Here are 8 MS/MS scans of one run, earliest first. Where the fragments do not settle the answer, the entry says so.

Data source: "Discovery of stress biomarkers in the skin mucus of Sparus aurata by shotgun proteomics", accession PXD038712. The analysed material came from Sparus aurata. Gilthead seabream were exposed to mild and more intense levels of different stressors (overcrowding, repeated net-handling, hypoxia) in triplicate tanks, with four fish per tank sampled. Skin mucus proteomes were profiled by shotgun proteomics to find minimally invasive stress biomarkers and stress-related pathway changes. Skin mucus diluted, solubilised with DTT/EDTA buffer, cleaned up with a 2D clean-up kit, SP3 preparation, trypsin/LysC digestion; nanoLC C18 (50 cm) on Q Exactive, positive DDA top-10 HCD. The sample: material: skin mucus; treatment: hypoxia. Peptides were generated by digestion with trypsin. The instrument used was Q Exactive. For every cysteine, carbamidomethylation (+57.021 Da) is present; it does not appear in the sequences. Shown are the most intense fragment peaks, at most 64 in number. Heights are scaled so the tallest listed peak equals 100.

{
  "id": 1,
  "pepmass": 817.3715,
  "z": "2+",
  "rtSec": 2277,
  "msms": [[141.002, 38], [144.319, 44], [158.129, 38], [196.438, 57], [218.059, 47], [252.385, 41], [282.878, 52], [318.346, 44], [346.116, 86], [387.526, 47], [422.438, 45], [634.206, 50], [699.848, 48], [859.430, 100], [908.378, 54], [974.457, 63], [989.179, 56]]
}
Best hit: GCQVQSDPIDQCVK
Estimated confidence: 90%
Next best: none found
Error: +3.0 ppm
Observed mass: 1632.728 Da
Ions assigned:
859.430  y7
974.457  y8
218.059  b2
346.116  b3
699.848  y12-H2O²⁺

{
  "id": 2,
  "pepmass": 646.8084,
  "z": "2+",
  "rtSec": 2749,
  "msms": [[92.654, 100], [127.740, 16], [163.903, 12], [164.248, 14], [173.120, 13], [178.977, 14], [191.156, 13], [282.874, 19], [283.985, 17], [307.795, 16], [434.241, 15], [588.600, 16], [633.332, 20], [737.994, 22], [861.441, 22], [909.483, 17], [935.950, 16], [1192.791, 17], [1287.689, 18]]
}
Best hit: TSNEDLAQTWK
Estimated confidence: 90%
Next best: none found
Error: -1.7 ppm
Observed mass: 1291.602 Da
Ions assigned:
434.241  y3
633.332  y5
861.441  y7

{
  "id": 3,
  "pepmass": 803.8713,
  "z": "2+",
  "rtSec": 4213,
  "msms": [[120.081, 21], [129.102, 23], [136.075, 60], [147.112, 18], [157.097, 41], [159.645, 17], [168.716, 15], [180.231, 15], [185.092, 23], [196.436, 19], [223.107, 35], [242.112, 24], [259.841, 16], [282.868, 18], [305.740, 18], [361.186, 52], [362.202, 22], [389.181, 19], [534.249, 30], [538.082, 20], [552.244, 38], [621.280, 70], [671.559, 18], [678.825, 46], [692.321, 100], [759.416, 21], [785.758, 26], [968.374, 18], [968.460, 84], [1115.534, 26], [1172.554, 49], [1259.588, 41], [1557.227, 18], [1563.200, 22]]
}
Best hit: YSPSGFYIASGDASGK
Estimated confidence: 99%
Next best: none found
Error: -1.9 ppm
Observed mass: 1605.728 Da
Ions assigned:
147.112  y1
362.202  y4
534.249  y6
621.280  y7
692.321  y8
968.460  y10
1115.534  y11
1172.554  y12
1259.588  y13
678.825  y14²⁺
129.102  y1-H2O
223.107  a2
157.097  internal-SP-CO
185.092  internal-SP
242.112  internal-PSG
389.181  internal-PSGF
552.244  internal-PSGFY
120.081  immonium F
136.075  immonium Y

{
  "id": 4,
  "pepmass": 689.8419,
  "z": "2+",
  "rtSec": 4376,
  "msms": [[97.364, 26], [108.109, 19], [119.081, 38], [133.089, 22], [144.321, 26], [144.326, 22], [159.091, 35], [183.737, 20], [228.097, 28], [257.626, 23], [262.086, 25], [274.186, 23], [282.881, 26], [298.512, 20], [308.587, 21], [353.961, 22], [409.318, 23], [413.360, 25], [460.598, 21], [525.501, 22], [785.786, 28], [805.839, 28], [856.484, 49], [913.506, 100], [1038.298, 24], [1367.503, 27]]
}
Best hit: TCGFGPEAVVSVR
Estimated confidence: 90%
Next best: none found
Error: -1.3 ppm
Observed mass: 1377.669 Da
Ions assigned:
274.186  y2
856.484  y8
913.506  y9
262.086  b2

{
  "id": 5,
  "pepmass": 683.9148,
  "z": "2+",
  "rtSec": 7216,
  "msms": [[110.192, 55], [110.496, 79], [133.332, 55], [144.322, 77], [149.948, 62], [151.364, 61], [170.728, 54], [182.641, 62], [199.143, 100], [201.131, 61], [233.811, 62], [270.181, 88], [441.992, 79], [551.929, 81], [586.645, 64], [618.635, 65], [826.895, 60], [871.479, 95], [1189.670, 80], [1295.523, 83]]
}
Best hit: VVALLNIQPMLR
Estimated confidence: 90%
Next best: none found
Error: -1.2 ppm
Observed mass: 1365.815 Da
Ions assigned:
871.479  y7
199.143  b2
270.181  b3

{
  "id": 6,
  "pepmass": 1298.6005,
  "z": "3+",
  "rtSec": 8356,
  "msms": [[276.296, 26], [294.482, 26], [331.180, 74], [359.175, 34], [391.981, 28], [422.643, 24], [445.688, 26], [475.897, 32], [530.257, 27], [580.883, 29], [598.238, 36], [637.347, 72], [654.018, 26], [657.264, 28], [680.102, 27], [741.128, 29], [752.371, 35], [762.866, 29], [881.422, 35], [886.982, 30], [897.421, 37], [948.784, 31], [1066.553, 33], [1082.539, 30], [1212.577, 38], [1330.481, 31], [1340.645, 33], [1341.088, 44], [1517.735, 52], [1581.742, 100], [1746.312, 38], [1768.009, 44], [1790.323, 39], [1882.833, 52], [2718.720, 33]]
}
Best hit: MGAVSQTNVNLVGSHCGVSIGEDGPSQM[+15.9949]ALEDLAMFR
Estimated confidence: 90%
Next best: none found
Error: -1.4 ppm
Observed mass: 3892.780 Da
Ions assigned:
637.347  y5
752.371  y6
881.422  y7
1212.577  y10
1340.645  y11
762.866  y13²⁺
1581.742  y14
1882.833  y17
359.175  b4
1517.735  y14-CH4SO
897.421  b18-H2O²⁺
331.180  a4

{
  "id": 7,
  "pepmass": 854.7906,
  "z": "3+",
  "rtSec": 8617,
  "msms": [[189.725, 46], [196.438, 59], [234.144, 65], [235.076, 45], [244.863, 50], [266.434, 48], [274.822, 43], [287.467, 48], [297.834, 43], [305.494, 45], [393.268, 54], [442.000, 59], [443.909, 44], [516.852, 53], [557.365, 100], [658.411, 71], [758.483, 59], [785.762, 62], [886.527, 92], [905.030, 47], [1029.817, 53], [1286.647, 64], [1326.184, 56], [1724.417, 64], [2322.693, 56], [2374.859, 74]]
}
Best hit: LKPNPELMFTDVYQEVTPLLSK
Estimated confidence: 60%
Next best: none found
Observed mass: 2561.350 Da
Ions assigned:
234.144  y2
557.365  y5
658.411  y6
886.527  y8
1286.647  b11

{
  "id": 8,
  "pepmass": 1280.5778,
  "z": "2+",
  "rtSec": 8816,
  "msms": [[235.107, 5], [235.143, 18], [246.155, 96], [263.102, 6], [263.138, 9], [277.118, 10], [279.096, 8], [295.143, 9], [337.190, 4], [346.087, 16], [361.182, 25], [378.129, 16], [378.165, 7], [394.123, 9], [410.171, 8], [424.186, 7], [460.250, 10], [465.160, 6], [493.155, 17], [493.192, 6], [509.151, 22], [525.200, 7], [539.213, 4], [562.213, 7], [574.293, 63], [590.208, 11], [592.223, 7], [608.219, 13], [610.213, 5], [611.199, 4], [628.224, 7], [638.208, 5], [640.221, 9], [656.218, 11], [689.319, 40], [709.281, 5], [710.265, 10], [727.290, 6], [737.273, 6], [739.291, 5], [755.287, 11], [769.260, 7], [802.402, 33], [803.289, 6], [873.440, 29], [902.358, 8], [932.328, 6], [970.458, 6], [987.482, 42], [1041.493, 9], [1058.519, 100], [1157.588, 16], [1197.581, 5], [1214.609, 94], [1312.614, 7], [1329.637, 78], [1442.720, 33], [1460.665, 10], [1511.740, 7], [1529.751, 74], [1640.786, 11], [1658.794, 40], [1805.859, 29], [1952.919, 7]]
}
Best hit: VYDDDFFESLDGVANALDNVDAR
Estimated confidence: 99%
Next best: none found
Error: +0.4 ppm
Observed mass: 2559.141 Da
Ions assigned:
246.155  y2
361.182  y3
460.250  y4
574.293  y5
689.319  y6
802.402  y7
873.440  y8
987.482  y9
1058.519  y10
1157.588  y11
1214.609  y12
1329.637  y13
1442.720  y14
1529.751  y15
1658.794  y16
1805.859  y17
1952.919  y18
263.138  b2
378.165  b3
493.192  b4
608.219  b5
755.287  b6
902.358  b7
970.458  y9-NH3
1041.493  y10-NH3
1197.581  y12-NH3
1312.614  y13-NH3
1511.740  y15-H2O
1640.786  y16-H2O
590.208  b5-H2O
737.273  b6-H2O
235.143  a2
727.290  a6
235.107  internal-DF-CO
263.102  internal-DF
277.118  internal-FE
279.096  internal-YD
295.143  internal-FF
346.087  internal-DDD
378.129  internal-DDF
394.123  internal-YDD
410.171  internal-DFF
424.186  internal-FFE
493.155  internal-DDDF
509.151  internal-YDDD
525.200  internal-DDFF
539.213  internal-DFFE